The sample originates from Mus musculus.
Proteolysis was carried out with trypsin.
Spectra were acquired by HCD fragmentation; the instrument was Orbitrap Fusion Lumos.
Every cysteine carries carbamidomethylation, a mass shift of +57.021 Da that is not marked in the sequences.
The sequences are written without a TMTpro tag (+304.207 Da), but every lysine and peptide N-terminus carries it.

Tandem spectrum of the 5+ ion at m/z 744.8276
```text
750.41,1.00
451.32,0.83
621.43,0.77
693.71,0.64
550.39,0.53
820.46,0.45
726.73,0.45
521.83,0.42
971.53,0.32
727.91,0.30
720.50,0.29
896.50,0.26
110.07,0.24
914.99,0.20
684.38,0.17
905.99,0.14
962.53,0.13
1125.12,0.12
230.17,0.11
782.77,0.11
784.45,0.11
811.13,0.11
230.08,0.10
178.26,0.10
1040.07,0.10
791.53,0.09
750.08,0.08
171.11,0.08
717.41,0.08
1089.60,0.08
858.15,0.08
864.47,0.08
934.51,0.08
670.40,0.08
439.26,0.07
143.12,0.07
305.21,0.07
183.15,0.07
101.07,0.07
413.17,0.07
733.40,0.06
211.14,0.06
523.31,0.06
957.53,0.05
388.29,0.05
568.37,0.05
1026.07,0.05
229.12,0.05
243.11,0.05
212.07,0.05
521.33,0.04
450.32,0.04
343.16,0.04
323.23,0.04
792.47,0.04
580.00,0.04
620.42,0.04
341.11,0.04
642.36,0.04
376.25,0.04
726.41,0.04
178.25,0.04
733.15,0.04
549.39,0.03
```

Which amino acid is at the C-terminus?
K = lysine.

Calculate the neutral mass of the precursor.
The expression (m/z − 1.00728) × 5 evaluates to 3719.102 Da.

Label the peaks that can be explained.
Imm-Q 101.07 | Imm-H 110.07 | internal-VA-28 143.12 | internal-VA 171.11 | internal-PI-28 183.15 | internal-PI 211.14 | internal-DL 229.12 | internal-DN 230.08 | internal-NQ 243.11 | intact tag 305.21 | internal-LDN 343.16 | b1 376.25 | internal-PAED 413.17 | internal-PILD 439.26 | y1 451.32 | b4^2+ 521.83 | y2 550.39 | y3 621.43 | b7^2+ 670.40 | b13^3+ 693.71 | y4 720.50 | b14^3+ 726.73 | b8^2+ 727.91 | b15^3+ 750.41 | b16^3+ 782.77 | b9^2+ 784.45 | y5 791.53 | b17^3+ 820.46 | b18^3+ 858.15 | b10^2+ 864.47 | b19^3+ 896.50 | b11-18^2+ 905.99 | b11^2+ 914.99 | b20^3+ 934.51 | b12-18^2+ 962.53 | b12^2+ 971.53 | b13^2+ 1040.07 | b14^2+ 1089.60 | b15^2+ 1125.12

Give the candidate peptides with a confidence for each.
{"ASFKPAEDLCTLHVAPILDNQAVAVK": "almost certain"}